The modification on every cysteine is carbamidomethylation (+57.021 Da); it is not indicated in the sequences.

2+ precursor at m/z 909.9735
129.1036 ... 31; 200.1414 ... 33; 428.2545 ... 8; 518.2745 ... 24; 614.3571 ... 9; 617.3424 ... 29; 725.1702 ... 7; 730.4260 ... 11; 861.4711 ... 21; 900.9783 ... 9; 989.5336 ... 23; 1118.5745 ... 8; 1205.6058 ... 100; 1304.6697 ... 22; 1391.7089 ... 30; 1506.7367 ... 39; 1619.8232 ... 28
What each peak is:
- 518.2745: y5
- 617.3424: y6 +V
- 730.4260: y7 +I
- 861.4711: y8 +M
- 989.5336: y9 +Q
- 1118.5745: y10 +E
- 1205.6058: y11 +S
- 1304.6697: y12 +V
- 1391.7089: y13 +S
- 1506.7367: y14 +D
- 1619.8232: y15 +I
- 200.1414: b2 +AK
- 428.2545: b4 +ID
- 614.3571: b6 +SV
- 900.9783: prec-H2O^2
Assignment: AKIDSVSEQMIVGSQAR (confidence 99%)
Modifications: none
Protein's organism: Trypanosoma cruzi
Neutral mass: 1817.932 Da
Order not shown by the fragments: A1-K2, G13-R17

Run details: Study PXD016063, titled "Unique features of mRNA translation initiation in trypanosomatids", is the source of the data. Organisms in this study: Leishmania tarentolae and Trypanosoma cruzi strain CL Brener. Digestion enzyme: trypsin. Acquired on Q Exactive.